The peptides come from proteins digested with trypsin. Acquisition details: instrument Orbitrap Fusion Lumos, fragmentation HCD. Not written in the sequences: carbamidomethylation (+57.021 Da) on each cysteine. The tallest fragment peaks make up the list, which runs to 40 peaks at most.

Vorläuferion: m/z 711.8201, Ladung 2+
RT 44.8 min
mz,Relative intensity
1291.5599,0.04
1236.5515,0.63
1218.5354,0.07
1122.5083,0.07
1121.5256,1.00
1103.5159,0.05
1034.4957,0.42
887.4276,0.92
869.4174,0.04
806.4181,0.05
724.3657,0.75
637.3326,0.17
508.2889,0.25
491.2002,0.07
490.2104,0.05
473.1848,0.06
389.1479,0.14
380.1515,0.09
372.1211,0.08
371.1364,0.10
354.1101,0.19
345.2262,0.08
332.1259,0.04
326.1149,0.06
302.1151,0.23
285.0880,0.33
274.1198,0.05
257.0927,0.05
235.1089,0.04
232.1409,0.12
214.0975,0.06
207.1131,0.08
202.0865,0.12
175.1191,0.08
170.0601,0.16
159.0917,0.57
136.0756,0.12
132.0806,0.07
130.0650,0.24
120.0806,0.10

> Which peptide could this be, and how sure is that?
WDSFYSEYLGR
ID confidence: 99%

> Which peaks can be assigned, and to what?
ion	m/z
imm F	120.0806
imm Y	136.0756
imm W	159.0917
y1	175.1191
int. SF-CO	207.1131
y2	232.1409
int. SF	235.1089
a2	274.1198
b2	302.1151
y3	345.2262
b3-H2O	371.1364
b3	389.1479
y4	508.2889
y5	637.3326
y6	724.3657
y7-H2O	869.4174
y7	887.4276
y8	1034.4957
y9-H2O	1103.5159
y9	1121.5256
y10-H2O	1218.5354
y10	1236.5515

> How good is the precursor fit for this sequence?
Calculated m/z: 711.8199; error: +0.3 ppm.

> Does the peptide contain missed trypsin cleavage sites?
No missed cleavages.

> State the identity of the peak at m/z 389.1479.
That's b3 at m/z 389.1479, in other words the first 3 residues (WDS), charge 1+.

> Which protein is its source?
UDP-glucuronosyltransferase 2B17 (Ugt2b17, P17717), residues 233 to 243 (other genes whose proteins hold it: 2).